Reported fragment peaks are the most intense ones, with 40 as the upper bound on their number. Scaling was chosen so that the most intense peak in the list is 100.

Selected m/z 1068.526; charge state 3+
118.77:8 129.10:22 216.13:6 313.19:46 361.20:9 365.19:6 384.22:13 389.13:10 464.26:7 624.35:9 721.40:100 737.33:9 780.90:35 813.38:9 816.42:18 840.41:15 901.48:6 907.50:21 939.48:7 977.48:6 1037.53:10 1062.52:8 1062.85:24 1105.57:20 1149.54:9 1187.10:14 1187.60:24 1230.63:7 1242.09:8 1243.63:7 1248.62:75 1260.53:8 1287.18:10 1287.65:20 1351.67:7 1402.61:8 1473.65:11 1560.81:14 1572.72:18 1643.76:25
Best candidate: TGDDLESLYHEAAAVAPSKPEDSVPPPSAPR
ID confidence: good
Modifications: none
Elemental formula: C139H215N37O50
Theoretical neutral mass: 3202.5419 Da
Protein match: Cell divisionFtsK/SpoIIIE (Amuc_2076, B2UPB4)
Protein positions: 230-260
Organism: Akkermansia muciniphila
Matched peaks:
118.77 8 ?
129.10 22 ?
216.13 6 int SK
313.19 46 int PSK
361.20 9 y7++
365.19 6 ?
384.22 13 int APSK
389.13 10 b4
464.26 7 ?
624.35 9 y6
721.40 100 y7
737.33 9 b14++
780.90 35 y15++
813.38 9 ?
816.42 18 y16++
840.41 15 ?
901.48 6 y18++
907.50 21 y9
939.48 7 ?
977.48 6 ?
1037.53 10 ?
1062.52 8 precursor-H2O+++
1062.85 24 precursor-NH3+++
1105.57 20 y22++
1149.54 9 ?
1187.10 14 y23++
1187.60 24 y23++ iso1
1230.63 7 ?
1242.09 8 b24++
1243.63 7 y24++
1248.62 75 y12
1260.53 8 b11
1287.18 10 ?
1287.65 20 ?
1351.67 7 y26++
1402.61 8 b13
1473.65 11 b14
1560.81 14 y15
1572.72 18 b15
1643.76 25 b16

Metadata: Species: Akkermansia muciniphila ATCC BAA-835. Sample details: strain: MucT (ATCC BAA-835); material: cells; medium: basal medium; treatment: vehicle control; time: 21 h. The peptides result from digestion with trypsin. Peptides were fragmented with HCD and the spectra were recorded on Orbitrap Exploris 480.